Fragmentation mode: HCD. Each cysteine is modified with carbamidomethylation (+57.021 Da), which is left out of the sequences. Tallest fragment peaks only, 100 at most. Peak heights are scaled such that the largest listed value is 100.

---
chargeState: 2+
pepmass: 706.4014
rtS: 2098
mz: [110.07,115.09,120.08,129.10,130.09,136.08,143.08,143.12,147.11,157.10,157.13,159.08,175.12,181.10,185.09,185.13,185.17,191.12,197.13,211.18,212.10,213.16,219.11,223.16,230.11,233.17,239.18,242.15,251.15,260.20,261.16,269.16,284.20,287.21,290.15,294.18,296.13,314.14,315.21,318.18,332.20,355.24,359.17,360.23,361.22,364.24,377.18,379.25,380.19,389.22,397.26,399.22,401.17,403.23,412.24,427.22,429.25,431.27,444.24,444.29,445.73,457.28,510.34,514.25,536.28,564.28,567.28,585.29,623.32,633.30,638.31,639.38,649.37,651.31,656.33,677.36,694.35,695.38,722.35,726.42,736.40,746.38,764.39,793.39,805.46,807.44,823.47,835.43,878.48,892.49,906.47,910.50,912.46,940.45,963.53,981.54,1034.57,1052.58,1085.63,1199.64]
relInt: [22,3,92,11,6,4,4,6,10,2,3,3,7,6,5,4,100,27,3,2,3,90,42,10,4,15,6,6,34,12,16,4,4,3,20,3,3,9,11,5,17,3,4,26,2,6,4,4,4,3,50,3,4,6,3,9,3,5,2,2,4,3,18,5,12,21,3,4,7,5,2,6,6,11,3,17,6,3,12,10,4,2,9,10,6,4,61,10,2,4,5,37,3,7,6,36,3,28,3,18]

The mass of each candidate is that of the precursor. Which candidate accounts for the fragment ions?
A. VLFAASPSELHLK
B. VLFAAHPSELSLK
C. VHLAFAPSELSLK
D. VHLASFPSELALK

Best fit: A
Count of matched b and y ions: 15 for A, 9 for B, 2 for C and 2 for D.

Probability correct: 99%
Assigned peaks: 185.17 is a2; 120.08 is Imm-F; 213.16 is b2; 823.47 is y7; 397.26 is y3; 219.11 is internal FA; 910.50 is y8; 981.54 is y9; 251.15 is internal LH; 1052.58 is y10; 191.12 is internal FA-CO; 360.23 is b3; 110.07 is Imm-H; 564.28 is internal PSELH; 290.15 is internal FAA; 1199.64 is y11; 510.34 is y4; 332.20 is internal LFA; 677.36 is internal PSELHL; 261.16 is internal LF; 233.17 is internal LF-CO; 260.20 is y2; 129.10 is y1-H2O; 726.42 is y6; 223.16 is internal LH-CO; 147.11 is y1; 427.22 is internal PSEL; 314.14 is internal PSE; 130.09 is y1-NH3; 364.24 is internal LHL; 639.38 is y5; 805.46 is y7-H2O; 403.23 is y7-H2O++; 963.53 is y9-H2O; 185.09 is internal SP; 431.27 is b4; 401.17 is internal SPSE; 230.11 is internal AAS; 892.49 is y8-H2O; 377.18 is internal FAAS; 379.25 is y3-H2O; 143.08 is internal AA; 380.19 is internal ELH; 212.10 is internal AAS-H2O; 296.13 is internal PSE-H2O; 159.08 is internal AS; 1034.57 is y10-H2O; 115.09 is internal AA-CO; 412.24 is y7++; 157.10 is internal SP-CO